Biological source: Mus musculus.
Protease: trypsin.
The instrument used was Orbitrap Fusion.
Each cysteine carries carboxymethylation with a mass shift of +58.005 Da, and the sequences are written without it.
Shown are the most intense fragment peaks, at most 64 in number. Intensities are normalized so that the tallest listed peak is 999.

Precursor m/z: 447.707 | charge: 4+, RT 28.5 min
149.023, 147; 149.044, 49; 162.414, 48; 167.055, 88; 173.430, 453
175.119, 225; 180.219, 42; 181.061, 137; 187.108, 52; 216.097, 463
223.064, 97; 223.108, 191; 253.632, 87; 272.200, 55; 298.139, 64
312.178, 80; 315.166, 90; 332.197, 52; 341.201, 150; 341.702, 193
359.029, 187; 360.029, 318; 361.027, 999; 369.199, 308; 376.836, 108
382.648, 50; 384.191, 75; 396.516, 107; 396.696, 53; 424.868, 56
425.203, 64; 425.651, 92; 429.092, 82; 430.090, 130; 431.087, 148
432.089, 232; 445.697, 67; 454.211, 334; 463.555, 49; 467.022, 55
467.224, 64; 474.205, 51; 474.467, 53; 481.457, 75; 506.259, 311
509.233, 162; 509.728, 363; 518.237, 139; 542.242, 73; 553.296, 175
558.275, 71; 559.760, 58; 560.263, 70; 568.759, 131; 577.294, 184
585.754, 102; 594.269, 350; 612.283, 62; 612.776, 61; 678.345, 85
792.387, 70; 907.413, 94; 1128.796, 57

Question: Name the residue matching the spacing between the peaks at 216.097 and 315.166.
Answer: The spacing comes out at 99.069. That corresponds to valine (V), residue mass 99.068.

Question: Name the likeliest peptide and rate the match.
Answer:
1. SQVSYSTQDNTAHGHR	very high

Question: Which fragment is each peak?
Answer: y1 at 175.119; b2 at 216.097; y4^2 at 253.632; b3-NH3 at 298.139; y2 at 312.178; b3 at 315.166; y3 at 369.199; b4-H2O at 384.191; y7^2 at 396.696; y8-NH3^2 at 445.697; y8^2 at 454.211; y4 at 506.259; y9-H2O^2 at 509.233; y9-NH3^2 at 509.728; y9^2 at 518.237; y10-H2O^2 at 559.760; y5-NH3 at 560.263; y10^2 at 568.759; y5 at 577.294; y11^2 at 612.283; y6 at 678.345; y7 at 792.387; y8 at 907.413

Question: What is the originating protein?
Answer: Integrin beta-4 (Itgb4, A2A863), residues 1024 to 1039.

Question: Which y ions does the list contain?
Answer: y1, y2, y3, y4, y5, y6, y7, y8, y9, y10 and y11.

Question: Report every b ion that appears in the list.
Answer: b2 and b3.

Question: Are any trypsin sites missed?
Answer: Zero.